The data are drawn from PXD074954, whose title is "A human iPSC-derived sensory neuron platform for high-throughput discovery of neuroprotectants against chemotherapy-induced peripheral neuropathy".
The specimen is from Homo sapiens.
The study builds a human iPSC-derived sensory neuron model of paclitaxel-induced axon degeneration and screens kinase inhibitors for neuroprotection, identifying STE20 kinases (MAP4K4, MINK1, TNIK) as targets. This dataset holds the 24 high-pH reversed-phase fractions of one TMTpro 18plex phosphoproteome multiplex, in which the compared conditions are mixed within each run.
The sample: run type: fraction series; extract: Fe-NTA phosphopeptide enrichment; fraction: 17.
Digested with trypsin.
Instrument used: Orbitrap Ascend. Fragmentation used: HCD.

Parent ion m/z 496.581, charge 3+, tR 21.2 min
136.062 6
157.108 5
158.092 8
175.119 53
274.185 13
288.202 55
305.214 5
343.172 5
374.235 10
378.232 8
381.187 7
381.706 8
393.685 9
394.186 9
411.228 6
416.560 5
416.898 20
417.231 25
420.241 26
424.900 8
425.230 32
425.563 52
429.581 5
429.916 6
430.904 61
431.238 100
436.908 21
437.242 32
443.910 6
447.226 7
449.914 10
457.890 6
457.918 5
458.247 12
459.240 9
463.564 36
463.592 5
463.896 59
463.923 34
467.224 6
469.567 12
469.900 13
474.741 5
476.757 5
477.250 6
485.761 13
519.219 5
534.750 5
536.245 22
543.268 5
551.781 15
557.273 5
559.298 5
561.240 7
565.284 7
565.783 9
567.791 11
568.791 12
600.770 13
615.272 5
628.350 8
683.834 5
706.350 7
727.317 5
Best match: (tmtpro)-DARDS(ph)RDIR
Match confidence: 0.98
Other possibilities: n/a
Formula: C50[13C]7H100N19[15N]2O23P; Calculated mass: 1486.7214 Da; Intensity explained: 25%; Bonds covered: 4 of 8; Taxon: Homo sapiens; Observed mass: 1486.721 Da
Peak assignments: 175.119 y1; 288.202 y2; 534.750 y8 2+; 420.241 b1; 381.706 b4 2+; 600.770 b7 2+; 157.108 y1-H2O; 158.092 y1-NH3; 628.350 y5-H3PO4; 485.761 y8-H3PO4 2+; 551.781 b7-H3PO4 2+; 463.923 parent-H3PO4 3+; 343.172 internal ARD; 305.214 tag ion